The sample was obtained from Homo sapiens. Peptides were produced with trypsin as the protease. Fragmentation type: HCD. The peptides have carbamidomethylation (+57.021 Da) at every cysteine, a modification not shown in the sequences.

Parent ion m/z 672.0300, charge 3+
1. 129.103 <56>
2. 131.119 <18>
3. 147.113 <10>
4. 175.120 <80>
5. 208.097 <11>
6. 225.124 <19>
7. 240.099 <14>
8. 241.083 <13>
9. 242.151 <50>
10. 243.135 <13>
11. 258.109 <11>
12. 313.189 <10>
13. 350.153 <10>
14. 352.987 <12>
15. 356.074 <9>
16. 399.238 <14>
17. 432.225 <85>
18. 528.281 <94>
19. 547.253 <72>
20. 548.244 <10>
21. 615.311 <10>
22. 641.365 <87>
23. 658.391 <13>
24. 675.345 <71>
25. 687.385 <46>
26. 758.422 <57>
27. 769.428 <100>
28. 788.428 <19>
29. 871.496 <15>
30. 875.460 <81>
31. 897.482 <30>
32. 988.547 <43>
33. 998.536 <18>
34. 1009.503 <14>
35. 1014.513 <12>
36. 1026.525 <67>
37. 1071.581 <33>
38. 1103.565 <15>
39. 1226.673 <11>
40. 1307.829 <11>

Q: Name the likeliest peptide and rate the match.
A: RLEELQQELSLKDQER (confidence 0.90)

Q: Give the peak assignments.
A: 175.120 [y1], 225.124 [int. LE-H2O], 240.099 [int. QE-H2O], 242.151 [int. LQ], 243.135 [int. LE], 258.109 [int. QE], 399.238 [b3], 432.225 [y3], 528.281 [b4], 547.253 [y4], 641.365 [b5], 675.345 [y5], 769.428 [b6], 788.428 [y6], 875.460 [y7], 897.482 [b7], 988.547 [y8], 998.536 [a8], 1009.503 [b8-NH3], 1026.525 [b8]

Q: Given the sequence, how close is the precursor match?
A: The m/z should be 672.0236 in theory, so the error is +9.5 ppm.

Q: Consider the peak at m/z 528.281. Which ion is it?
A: The signal at m/z 528.281 corresponds to b4, namely the first 4 residues (RLEE), charge 1+.